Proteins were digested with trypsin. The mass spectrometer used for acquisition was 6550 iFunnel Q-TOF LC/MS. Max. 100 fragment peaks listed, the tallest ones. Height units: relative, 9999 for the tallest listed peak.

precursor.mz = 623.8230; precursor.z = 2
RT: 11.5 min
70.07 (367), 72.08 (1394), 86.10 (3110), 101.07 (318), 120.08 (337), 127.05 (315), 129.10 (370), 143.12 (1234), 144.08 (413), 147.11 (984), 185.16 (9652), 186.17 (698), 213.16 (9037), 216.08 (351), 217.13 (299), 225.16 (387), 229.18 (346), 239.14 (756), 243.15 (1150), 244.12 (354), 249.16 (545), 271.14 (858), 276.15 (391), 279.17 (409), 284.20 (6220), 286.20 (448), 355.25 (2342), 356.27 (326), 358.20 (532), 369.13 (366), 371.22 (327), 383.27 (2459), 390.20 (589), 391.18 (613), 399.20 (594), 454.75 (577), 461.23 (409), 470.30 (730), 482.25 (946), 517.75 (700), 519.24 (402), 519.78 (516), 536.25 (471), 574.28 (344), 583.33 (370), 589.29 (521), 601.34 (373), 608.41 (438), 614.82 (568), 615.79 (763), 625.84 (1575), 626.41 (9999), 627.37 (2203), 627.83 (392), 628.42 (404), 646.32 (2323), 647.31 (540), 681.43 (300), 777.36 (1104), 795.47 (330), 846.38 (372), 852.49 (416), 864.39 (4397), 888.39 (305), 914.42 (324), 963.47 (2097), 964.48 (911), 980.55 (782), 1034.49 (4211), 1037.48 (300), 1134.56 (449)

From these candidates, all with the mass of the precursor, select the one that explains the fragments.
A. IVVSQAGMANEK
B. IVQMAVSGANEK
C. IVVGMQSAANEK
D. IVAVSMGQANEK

IVAVSMGQANEK, choice D. Matching b and y ions: 7 for A, 7 for B, 7 for C and 16 for D.

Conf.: secure
Peak annotations: {"imm. V": 72.08, "imm. L/I": 86.10, "y1-H2O+": 129.10, "y1+": 147.11, "a2+": 185.16, "b2+": 213.16, "y2+": 276.15, "b3+": 284.20, "b4+": 383.27, "y3+": 390.20, "y4+": 461.23, "b5+": 470.30, "y10++": 517.75, "b6-H2O+": 583.33, "y5+": 589.29, "b6+": 601.34, "p-H2O++": 614.82, "y6+": 646.32, "y7+": 777.36, "y8-H2O+": 846.38, "y8+": 864.39, "y9+": 963.47, "y10+": 1034.49}